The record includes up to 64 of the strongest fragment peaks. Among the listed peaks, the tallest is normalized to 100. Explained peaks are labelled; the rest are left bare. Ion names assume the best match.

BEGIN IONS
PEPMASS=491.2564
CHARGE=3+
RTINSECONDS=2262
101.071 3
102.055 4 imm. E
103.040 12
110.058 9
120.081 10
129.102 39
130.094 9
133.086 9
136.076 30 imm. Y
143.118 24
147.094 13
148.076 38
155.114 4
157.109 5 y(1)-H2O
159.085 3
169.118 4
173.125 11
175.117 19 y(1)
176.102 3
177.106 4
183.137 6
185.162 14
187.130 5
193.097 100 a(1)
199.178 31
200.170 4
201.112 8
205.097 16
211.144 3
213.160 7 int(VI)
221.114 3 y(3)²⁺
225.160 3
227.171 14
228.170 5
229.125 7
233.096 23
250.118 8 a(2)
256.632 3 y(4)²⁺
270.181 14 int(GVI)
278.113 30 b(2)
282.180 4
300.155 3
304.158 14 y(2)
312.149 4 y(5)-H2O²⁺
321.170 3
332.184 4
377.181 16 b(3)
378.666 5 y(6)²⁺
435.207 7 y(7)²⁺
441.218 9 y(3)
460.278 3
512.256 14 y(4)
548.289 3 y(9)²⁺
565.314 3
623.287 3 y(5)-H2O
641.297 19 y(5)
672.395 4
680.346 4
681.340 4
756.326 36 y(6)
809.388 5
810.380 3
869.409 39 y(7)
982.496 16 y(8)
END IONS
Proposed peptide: (+57.02)-YGVIILDEAHER
Conf.: 0.70

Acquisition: Sample source (organism): Homo sapiens. RIPA/IP buffer lysis, anti-Flag M2 magnetic bead pull-down, 3xFlag peptide elution, reduction, alkylation, trypsin digestion, C18 desalting; LC-MS/MS on Q Exactive. Sample details: strain: U2OS; material: cells; genotype: stable expression of 3xFlag-tagged C3orf33; treatment: anti-Flag affinity purification; medium: DMEM high glucose with 10% FBS; extract: anti-Flag bead eluate (3xFlag peptide competition). Peptides were generated by digestion with trypsin. Measured on Q Exactive.